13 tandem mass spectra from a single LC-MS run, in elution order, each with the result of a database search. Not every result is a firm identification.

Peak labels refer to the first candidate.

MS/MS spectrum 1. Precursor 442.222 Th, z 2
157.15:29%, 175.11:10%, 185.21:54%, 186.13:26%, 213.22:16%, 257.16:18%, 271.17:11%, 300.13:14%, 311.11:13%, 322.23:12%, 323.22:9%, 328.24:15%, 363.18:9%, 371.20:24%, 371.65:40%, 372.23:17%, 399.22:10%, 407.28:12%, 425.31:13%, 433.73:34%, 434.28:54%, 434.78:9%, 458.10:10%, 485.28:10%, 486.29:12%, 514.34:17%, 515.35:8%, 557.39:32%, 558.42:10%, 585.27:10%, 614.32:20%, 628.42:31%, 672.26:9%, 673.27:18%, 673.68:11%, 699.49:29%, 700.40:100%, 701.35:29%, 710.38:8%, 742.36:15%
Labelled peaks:
175.11 y1
322.23 y2
485.28 y3
371.65 y5++
271.17 b3
399.22 b4
157.15 y1-H2O
Assignment: AAQQYFR, 0.90
Calculated mass: 882.4348 Da
Bonds covered: 5 of 6
Taxon: Prymnesium parvum
Order not shown by the fragments: none

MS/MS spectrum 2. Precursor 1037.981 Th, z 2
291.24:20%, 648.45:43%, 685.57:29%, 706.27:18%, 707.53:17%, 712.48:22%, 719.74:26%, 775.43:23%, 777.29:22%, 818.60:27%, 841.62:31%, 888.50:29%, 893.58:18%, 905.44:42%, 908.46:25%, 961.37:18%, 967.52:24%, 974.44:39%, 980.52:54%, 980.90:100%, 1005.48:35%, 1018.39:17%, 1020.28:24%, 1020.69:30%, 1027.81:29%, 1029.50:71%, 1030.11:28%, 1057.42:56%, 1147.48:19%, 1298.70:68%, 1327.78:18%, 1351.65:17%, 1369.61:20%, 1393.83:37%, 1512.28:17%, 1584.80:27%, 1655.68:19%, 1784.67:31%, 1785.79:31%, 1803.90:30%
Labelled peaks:
291.24 y3
706.27 y7
777.29 y8
905.44 y9
1018.39 y10
1147.48 y11
818.60 y16++
1803.90 y18
980.90 y19++
712.48 b7
841.62 b8
1057.42 b10
1298.70 b12
1369.61 b13
685.57 b13++
1584.80 b15
1655.68 b16
888.50 y9-NH3
1351.65 b13-H2O
Assignment: DRPAANSESELQASQAEGSK, 0.99
Calculated mass: 2073.9563 Da
Bonds covered: 13 of 19
Taxon: Prymnesium parvum
Order not shown by the fragments: P3-A4, A5-S7, S14-Q15, G18-K20

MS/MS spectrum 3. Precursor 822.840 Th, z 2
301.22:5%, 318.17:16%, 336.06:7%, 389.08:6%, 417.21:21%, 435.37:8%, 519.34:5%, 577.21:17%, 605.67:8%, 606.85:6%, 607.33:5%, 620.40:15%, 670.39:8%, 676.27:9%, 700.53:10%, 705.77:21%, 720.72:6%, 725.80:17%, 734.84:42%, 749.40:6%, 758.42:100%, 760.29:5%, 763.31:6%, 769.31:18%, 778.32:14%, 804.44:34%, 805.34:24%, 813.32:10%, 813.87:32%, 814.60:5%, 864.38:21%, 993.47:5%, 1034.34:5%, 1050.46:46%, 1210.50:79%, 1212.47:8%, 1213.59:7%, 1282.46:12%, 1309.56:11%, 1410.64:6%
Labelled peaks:
519.34 y5
620.40 y6
749.40 y7
864.38 y8
993.47 y9
1050.46 y10
1210.50 y11
605.67 y11++
1309.56 y12
1410.64 y13
705.77 y13++
336.06 b3
435.37 b4
1282.46 b11
670.39 b12++
734.84 b13++
778.32 b14++
318.17 b3-H2O
417.21 b4-H2O
577.21 b5-H2O
763.31 b7-H2O
725.80 b13-H2O++
769.31 b14-H2O++
813.87 p-H2O++
Assignment: YATVC(+57.02)GEDETRGESA, 0.99
Calculated mass: 1643.6733 Da
Bonds covered: 13 of 14
Taxon: Prymnesium parvum
Order not shown by the fragments: Y1-A2

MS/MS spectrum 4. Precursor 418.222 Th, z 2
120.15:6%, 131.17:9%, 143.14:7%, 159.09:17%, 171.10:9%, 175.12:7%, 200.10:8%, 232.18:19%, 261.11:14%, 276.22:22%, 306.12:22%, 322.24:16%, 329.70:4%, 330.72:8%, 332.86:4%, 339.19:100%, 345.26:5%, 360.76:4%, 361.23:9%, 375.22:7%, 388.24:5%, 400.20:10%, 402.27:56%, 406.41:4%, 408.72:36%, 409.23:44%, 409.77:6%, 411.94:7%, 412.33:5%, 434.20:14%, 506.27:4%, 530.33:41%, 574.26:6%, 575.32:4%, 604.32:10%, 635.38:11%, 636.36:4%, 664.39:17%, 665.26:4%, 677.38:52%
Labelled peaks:
175.12 y1
232.18 y2
345.26 y3
402.27 y4
530.33 y5
677.38 y6
339.19 y6++
159.09 b2
306.12 b3
434.20 b4
604.32 b6
131.17 a2
409.23 p-H2O++
120.15 immonium F
Assignment: SAFQGLGR, 0.99
Calculated mass: 834.4348 Da
Bonds covered: 6 of 7
Taxon: Prymnesium parvum
Order not shown by the fragments: S1-A2

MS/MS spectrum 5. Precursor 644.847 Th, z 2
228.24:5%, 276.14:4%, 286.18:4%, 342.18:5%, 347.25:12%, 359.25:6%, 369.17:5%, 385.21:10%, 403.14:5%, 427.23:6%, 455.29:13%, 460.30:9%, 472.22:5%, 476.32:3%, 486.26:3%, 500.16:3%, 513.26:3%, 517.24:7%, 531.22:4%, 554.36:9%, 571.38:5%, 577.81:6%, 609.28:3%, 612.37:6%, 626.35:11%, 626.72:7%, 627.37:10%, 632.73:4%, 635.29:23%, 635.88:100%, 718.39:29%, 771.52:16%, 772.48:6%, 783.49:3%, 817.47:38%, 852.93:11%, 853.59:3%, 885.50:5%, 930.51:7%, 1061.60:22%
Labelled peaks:
347.25 y3
718.39 y7
817.47 y8
930.51 y9
1061.60 y10
531.22 y10++
359.25 b3
472.22 b4
571.38 b5
342.18 b3-NH3
455.29 b4-NH3
554.36 b5-NH3
853.59 b8-H2O
635.88 p-H2O++
Assignment: QVMIVANDATVK, 0.90
Calculated mass: 1287.6857 Da
Bonds covered: 5 of 11
Taxon: Prymnesium parvum
Order not shown by the fragments: Q1-V2, A6-A9, T10-K12

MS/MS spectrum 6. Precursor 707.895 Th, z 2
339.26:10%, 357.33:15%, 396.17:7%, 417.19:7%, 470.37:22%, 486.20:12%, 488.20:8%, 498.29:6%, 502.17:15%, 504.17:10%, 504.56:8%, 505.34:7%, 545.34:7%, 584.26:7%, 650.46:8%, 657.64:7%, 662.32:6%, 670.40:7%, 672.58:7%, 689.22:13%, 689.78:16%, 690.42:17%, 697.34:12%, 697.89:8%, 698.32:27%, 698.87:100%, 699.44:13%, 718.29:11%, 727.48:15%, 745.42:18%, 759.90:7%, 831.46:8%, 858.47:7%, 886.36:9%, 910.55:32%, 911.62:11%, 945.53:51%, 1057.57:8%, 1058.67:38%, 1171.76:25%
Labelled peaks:
417.19 y4
488.20 y5
745.42 y7
858.47 y8
945.53 y9
1058.67 y10
1171.76 y11
650.46 y12++
357.33 b3
470.37 b4
670.40 b6
727.48 y7-H2O
339.26 b3-H2O
910.55 b8-NH3
698.87 p-H2O++
911.62 b8-NH3 isotope
Assignment: DKLISLEQAAQAK, 0.99
Calculated mass: 1413.7827 Da
Bonds covered: 8 of 12
Taxon: Prymnesium parvum
Order not shown by the fragments: E7-Q8, A10-K13

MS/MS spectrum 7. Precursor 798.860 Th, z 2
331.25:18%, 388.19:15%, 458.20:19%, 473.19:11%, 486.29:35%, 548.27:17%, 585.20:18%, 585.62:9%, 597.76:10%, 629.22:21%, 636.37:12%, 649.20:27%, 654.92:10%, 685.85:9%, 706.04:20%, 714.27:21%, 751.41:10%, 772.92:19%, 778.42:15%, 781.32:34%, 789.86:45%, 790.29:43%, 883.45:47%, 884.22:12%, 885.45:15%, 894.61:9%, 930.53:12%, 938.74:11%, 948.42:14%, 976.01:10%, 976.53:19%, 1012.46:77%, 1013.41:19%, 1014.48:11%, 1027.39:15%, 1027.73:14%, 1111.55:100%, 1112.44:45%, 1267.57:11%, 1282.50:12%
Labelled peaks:
331.25 y3
388.19 y4
548.27 y5
649.20 y6
883.45 y8
1012.46 y9
1111.55 y10
706.04 y13++
486.29 b5
585.20 b6
714.27 b7
948.42 b9
778.42 y7-H2O
930.53 b9-H2O
458.20 a5
789.86 p-H2O++
1013.41 y9 isotope
1112.44 y10 isotope
Assignment: GEEGIVESFTC(+57.02)GPSK, 0.99
Calculated mass: 1595.7137 Da
Bonds covered: 8 of 14
Taxon: Prymnesium parvum
Order not shown by the fragments: G1-E2, E3-I5, S8-F9, P13-K15

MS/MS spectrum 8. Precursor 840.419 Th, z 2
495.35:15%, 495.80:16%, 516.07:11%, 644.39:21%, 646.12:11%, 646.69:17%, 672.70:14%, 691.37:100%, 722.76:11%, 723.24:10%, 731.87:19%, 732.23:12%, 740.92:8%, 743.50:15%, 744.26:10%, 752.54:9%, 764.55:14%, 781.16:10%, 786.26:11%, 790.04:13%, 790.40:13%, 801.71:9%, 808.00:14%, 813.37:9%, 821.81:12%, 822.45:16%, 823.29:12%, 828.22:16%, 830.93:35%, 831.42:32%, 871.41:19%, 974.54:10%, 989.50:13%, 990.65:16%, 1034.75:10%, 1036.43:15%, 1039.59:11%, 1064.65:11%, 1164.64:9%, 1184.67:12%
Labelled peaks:
644.39 y8
743.50 y9
871.41 y10
1034.75 y11
740.92 y15++
1036.43 b9
1164.64 b11
830.93 p-H2O++
Assignment: AQFDALYQVGAGAGPSK, 0.90
Calculated mass: 1678.8315 Da
Bonds covered: 6 of 16
Taxon: Prymnesium parvum
Order not shown by the fragments: A1-Q2, F3-L6, G10-A11, G12-K17

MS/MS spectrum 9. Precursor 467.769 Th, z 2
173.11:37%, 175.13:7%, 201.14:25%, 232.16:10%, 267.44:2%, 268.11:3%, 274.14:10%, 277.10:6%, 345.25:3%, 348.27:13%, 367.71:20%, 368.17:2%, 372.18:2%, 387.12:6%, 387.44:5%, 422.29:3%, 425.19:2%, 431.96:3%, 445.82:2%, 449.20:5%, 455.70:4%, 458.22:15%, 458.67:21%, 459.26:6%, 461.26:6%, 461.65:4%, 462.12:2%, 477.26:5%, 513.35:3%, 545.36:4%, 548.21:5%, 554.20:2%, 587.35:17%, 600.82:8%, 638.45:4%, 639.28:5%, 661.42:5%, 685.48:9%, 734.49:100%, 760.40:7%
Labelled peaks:
175.13 y1
274.14 y2
387.12 y3
458.22 y4
587.35 y5
734.49 y6
367.71 y6++
201.14 b2
348.27 b3
477.26 b4
548.21 b5
661.42 b6
760.40 b7
173.11 a2
458.67 p-H2O++
Assignment: SLFEALVR, 0.99
Calculated mass: 933.5284 Da
Bonds covered: 6 of 7
Taxon: Prymnesium parvum
Order not shown by the fragments: S1-L2

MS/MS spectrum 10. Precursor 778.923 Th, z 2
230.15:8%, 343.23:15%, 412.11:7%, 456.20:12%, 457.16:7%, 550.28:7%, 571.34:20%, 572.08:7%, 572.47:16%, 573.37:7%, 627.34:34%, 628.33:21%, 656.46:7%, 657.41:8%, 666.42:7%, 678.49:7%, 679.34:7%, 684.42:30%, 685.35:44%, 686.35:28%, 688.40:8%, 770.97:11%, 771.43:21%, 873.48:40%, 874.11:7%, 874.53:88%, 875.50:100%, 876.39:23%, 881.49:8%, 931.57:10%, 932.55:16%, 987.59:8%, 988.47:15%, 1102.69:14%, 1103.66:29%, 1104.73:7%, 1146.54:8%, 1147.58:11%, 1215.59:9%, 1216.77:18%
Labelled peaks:
873.48 y9
230.15 b3
343.23 b4
456.20 b5
571.34 b6
684.42 b7
666.42 b7-H2O
656.46 a7
Assignment: TGAIIDIPVGAGM(+15.99)LGR, 0.90
Calculated mass: 1555.8392 Da
Bonds covered: 5 of 15
Taxon: Prymnesium parvum
Order not shown by the fragments: T1-A3, P8-R16

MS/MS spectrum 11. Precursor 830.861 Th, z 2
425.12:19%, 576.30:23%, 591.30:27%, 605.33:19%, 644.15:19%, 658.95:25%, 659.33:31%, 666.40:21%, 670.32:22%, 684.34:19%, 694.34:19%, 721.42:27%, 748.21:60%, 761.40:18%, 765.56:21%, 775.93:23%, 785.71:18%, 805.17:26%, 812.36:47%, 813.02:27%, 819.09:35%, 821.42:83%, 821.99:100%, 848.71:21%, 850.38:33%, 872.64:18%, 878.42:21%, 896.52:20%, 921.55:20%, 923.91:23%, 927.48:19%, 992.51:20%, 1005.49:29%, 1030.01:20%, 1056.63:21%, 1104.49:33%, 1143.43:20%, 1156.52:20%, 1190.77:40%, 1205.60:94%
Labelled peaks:
765.56 y6
1056.63 y9
1143.43 y10
605.33 b6
896.52 b9
644.15 b7-H2O
878.42 b9-H2O
821.99 p-H2O++
Assignment: FANQGSGAYEENNLF, 0.60

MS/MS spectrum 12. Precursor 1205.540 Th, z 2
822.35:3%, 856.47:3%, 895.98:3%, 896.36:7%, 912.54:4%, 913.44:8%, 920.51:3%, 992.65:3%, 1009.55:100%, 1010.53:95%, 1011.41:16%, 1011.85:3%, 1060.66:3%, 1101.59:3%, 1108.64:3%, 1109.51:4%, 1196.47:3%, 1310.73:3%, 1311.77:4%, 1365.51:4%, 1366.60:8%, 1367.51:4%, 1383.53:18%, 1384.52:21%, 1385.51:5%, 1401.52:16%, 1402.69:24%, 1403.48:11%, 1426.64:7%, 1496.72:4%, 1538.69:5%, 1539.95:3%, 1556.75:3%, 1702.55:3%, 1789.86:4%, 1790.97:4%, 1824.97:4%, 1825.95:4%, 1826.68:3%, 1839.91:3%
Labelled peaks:
912.54 y8
1009.55 y9
1108.64 y10
1310.73 y12
1538.69 y14
1401.52 b14
1383.53 b14-H2O
1384.52 b14-NH3
1385.51 b14-NH3 isotope
Assignment: GSAGGEYSYLDDSVPGPGTYVYR, 0.60

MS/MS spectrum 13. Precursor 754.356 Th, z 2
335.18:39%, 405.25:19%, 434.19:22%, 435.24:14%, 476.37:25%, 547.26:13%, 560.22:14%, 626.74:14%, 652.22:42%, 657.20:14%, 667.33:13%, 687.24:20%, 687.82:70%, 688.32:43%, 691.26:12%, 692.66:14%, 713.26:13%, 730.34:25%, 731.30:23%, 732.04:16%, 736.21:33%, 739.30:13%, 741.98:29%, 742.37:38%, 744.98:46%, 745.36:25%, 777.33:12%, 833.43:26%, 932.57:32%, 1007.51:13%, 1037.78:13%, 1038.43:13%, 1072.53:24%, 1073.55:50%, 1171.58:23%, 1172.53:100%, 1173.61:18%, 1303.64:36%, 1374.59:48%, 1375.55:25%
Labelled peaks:
405.25 y3
476.37 y4
833.43 y7
932.57 y8
657.20 b6-H2O
744.98 p-H2O++
Assignment: EMSEVVDELAVMR, 0.90
Calculated mass: 1506.7058 Da
Bonds covered: 4 of 12
Taxon: Prymnesium parvum
Order not shown by the fragments: E1-V5, D7-L9, V11-R13

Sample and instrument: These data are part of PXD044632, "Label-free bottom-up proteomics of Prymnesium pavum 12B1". Organism: Prymnesium parvum. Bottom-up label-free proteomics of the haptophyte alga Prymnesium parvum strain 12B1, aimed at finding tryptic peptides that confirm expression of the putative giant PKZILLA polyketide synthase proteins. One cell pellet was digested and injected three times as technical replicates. The sample: strain: 12B1; material: lyophilized cell pellet; extract: tryptic peptides (urea/SDS lysate). The digest was prepared with trypsin. Acquisition: CID on Orbitrap Fusion. The fragment scans are low resolution (about ±0.5 m/z).